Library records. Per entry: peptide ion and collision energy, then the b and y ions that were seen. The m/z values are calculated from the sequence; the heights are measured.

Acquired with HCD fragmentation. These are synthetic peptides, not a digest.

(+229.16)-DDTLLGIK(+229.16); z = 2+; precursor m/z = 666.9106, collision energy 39
345.197: 36 <b1>
376.276: 87 <y1>
460.224: 100 <b2>
489.360: 19 <y2>
546.381: 87 <y3>
561.272: 49 <b3>
659.465: 50 <y4>
674.356: 70 <b4>
772.549: 18 <y5>
787.440: 50 <b5>
844.461: 48 <b6>
873.597: 32 <y6>
957.545: 22 <b7>
988.624: 14 <y7>

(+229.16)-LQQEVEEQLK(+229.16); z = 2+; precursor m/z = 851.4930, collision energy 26
343.254: 87 <b1>
376.276: 100 <y1>
471.313: 61 <b2>
489.360: 40 <y2>
599.371: 33 <b3>
617.418: 49 <y3>
680.370: 3 <y9^2>
728.414: 54 <b4>
746.461: 46 <y4>
827.482: 43 <b5>
875.504: 45 <y5>
956.525: 42 <b6>
974.572: 39 <y6>
1085.568: 39 <b7>
1103.615: 23 <y7>
1213.626: 35 <b8>
1231.673: 26 <y8>
1326.710: 30 <b9>
1359.732: 35 <y9>

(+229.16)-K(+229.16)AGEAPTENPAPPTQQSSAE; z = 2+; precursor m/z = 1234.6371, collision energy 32
521.220: 2 <y5>
587.428: 8 <b1>
649.279: 1 <y6>
658.465: 5 <b2>
715.487: 2 <b3>
727.406: 3 <b10^2>
762.925: 14 <b11^2>
811.451: 1 <b12^2>
844.529: 12 <b4>
847.379: 5 <y8>
915.566: 18 <b5>
944.432: 100 <y9>
1015.469: 1 <y10>
1112.522: 4 <y11>
1242.709: 7 <b8>
1356.752: 13 <b9>
1453.805: 2 <b10>
1524.842: 19 <b11>

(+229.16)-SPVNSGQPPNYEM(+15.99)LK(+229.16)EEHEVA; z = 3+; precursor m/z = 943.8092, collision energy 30
317.202: 14 <b1>
455.225: 9 <y4>
513.323: 10 <b3>
535.788: 1 <y7^2>
584.267: 4 <y5>
592.330: 1 <y8^2>
627.366: 10 <b4>
665.847: 2 <y9^2>
713.310: 2 <y6>
714.398: 6 <b5>
730.369: 1 <y10^2>
771.420: 14 <b6>
811.900: 1 <y11^2>
899.478: 100 <b7>
917.448: 5 <y13^2>
965.975: 40 <y14^2>
1059.059: 3 <b15^2>
1070.568: 4 <y7>
1123.580: 2 <b16^2>
1183.652: 2 <y8>
1188.101: 4 <b17^2>
1207.627: 2 <b10>
1257.113: 2 <y20^2>
1330.687: 1 <y9>
1370.690: 1 <b11>
1459.730: 1 <y10>

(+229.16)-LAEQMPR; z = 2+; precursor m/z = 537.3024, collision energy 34
175.119: 27 <y1>
272.172: 38 <y2>
343.254: 43 <b1>
403.212: 11 <y3>
414.291: 28 <b2>
531.271: 69 <y4>
543.334: 85 <b3>
660.313: 14 <y5>
671.393: 100 <b4>
731.350: 49 <y6>
802.433: 72 <b5>